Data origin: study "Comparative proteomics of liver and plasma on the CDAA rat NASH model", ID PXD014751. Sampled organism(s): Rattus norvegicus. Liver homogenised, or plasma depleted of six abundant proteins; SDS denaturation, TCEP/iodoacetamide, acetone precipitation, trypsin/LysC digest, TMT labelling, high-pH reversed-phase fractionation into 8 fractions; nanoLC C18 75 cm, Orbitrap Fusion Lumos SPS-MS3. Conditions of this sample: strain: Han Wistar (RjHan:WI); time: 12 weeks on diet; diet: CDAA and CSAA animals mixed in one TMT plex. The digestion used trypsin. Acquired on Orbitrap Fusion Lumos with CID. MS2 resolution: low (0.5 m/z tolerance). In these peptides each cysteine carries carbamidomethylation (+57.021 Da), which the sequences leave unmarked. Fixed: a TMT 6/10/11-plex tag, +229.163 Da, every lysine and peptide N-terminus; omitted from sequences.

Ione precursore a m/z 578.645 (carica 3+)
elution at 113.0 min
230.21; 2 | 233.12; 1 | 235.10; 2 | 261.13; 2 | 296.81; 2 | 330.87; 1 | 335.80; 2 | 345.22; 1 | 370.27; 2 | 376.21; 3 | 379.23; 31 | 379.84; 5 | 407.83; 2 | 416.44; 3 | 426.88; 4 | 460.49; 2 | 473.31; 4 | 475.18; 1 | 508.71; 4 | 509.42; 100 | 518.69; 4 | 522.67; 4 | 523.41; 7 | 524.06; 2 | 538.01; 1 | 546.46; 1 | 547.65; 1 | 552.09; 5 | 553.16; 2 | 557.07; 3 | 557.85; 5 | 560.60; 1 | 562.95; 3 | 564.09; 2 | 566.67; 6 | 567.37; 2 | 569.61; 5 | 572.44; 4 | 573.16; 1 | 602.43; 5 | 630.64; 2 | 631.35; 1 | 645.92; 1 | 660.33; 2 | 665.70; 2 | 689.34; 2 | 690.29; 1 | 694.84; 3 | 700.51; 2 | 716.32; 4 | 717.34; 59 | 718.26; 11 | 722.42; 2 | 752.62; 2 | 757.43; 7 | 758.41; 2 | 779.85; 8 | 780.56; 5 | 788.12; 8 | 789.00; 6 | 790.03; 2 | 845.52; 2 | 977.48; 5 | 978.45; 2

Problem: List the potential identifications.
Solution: VSGEDPYPHKF
Reliability: 99%
Close rivals: none

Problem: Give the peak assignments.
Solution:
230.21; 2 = none | 233.12; 1 = none | 235.10; 2 = none | 261.13; 2 = none | 296.81; 2 = none | 330.87; 1 = none | 335.80; 2 = none | 345.22; 1 = none | 370.27; 2 = none | 376.21; 3 = none | 379.23; 31 = y4^2 | 379.84; 5 = none | 407.83; 2 = b6^2 | 416.44; 3 = none | 426.88; 4 = none | 460.49; 2 = none | 473.31; 4 = b3 | 475.18; 1 = none | 508.71; 4 = none | 509.42; 100 = y6^2 | 518.69; 4 = none | 522.67; 4 = none | 523.41; 7 = y2 | 524.06; 2 = none | 538.01; 1 = none | 546.46; 1 = none | 547.65; 1 = none | 552.09; 5 = none | 553.16; 2 = none | 557.07; 3 = none | 557.85; 5 = y7-H2O^2 | 560.60; 1 = none | 562.95; 3 = none | 564.09; 2 = none | 566.67; 6 = none | 567.37; 2 = none | 569.61; 5 = none | 572.44; 4 = none | 573.16; 1 = none | 602.43; 5 = b4 | 630.64; 2 = none | 631.35; 1 = none | 645.92; 1 = none | 660.33; 2 = none | 665.70; 2 = none | 689.34; 2 = none | 690.29; 1 = none | 694.84; 3 = none | 700.51; 2 = none | 716.32; 4 = none | 717.34; 59 = b5 | 718.26; 11 = b5+i | 722.42; 2 = none | 752.62; 2 = none | 757.43; 7 = y4 | 758.41; 2 = y4+i | 779.85; 8 = none | 780.56; 5 = none | 788.12; 8 = none | 789.00; 6 = none | 790.03; 2 = none | 845.52; 2 = none | 977.48; 5 = b7 | 978.45; 2 = b7+i

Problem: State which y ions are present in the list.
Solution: y2, y4 and y6.

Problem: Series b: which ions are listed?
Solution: b3, b4, b5, b6 and b7.